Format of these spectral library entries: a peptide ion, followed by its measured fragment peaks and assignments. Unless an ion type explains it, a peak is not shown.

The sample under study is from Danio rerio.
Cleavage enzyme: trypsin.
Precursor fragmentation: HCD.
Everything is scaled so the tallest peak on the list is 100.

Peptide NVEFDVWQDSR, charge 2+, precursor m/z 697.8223
159.09  4 (immonium W);
175.12  7 (y1);
186.12  100 (a2);
197.09  5 (b2-NH3);
214.12  41 (b2);
262.15  35 (y2);
326.14  4 (b3-NH3);
343.16  17 (b3);
374.14  4 (EFD-H2O internal);
377.18  6 (y3);
392.15  3 (EFD internal);
488.21  3 (y4-NH3);
505.24  10 (y4);
674.29  4 (y5-NH3);
691.32  37 (y5);
790.39  32 (y6);
905.41  33 (y7);
1052.48  49 (y8);
1163.51  11 (y9-H2O);
1181.53  72 (y9)
Conf.: 99%

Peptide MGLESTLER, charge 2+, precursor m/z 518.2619
143.12  12 (GL-CO internal);
158.09  3 (y1-NH3);
161.07  9 (a2);
171.11  8 (GL internal);
175.12  26 (y1);
189.07  44 (b2);
197.13  6 (TL-H2O internal);
215.14  30 (TL internal);
225.12  3 (LE-H2O internal);
243.13  17 (LE internal);
287.14  4 (y2-NH3);
300.16  3 (GLE internal);
302.15  15 (b3);
304.16  6 (y2);
400.22  3 (y3-NH3);
417.25  7 (y3);
587.32  3 (y5-H2O);
605.33  75 (y5);
716.36  15 (y6-H2O);
734.37  83 (y6);
847.45  25 (y7);
886.47  7 (y8-H2O);
904.48  100 (y8)
Conf.: 99%

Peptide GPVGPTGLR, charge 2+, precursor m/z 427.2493
127.09  50 (a2);
155.08  76 (b2);
157.11  1 (y1-H2O);
158.09  2 (y1-NH3);
169.13  10 (PV-CO internal);
175.12  9 (y1);
197.13  3 (PV internal);
226.16  8 (a3);
236.14  6 (b3-H2O);
254.15  7 (b3);
272.17  4 (y5 2+);
283.18  2 (a4);
311.17  6 (b4);
345.23  4 (y3);
398.74  5 (y8 2+);
418.74  3 (p-NH3 2+);
446.27  3 (y4);
526.30  2 (y5-NH3);
543.33  32 (y5);
582.34  3 (y6-H2O);
583.32  5 (y6-NH3);
600.35  100 (y6);
699.42  46 (y7)
Conf.: 99%

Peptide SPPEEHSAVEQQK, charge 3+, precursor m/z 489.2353
157.10  100 (a2);
185.09  24 (b2);
199.11  10 (PE-CO internal);
227.10  14 (PE internal);
257.16  6 (y2-H2O);
258.15  9 (y2-NH3);
267.11  6 (EH internal);
275.17  6 (y2);
356.15  13 (PEE internal);
385.22  7 (y3-H2O);
386.21  6 (y3-NH3);
460.23  6 (y12 3+);
460.56  8 (y12 3+ isotope);
463.74  9 (y8 2+);
493.20  6 (PEEH internal);
519.26  5 (y9-H2O 2+);
528.26  6 (y9 2+);
532.27  14 (y4);
580.24  6 (PEEHS internal);
583.78  4 (y10-H2O 2+);
631.34  12 (y5);
632.30  15 (y11-H2O 2+);
641.31  53 (y11 2+);
651.27  9 (PEEHSA internal);
702.38  13 (y6);
789.41  26 (y7);
926.47  7 (y8);
1055.51  7 (y9)
Conf.: 99%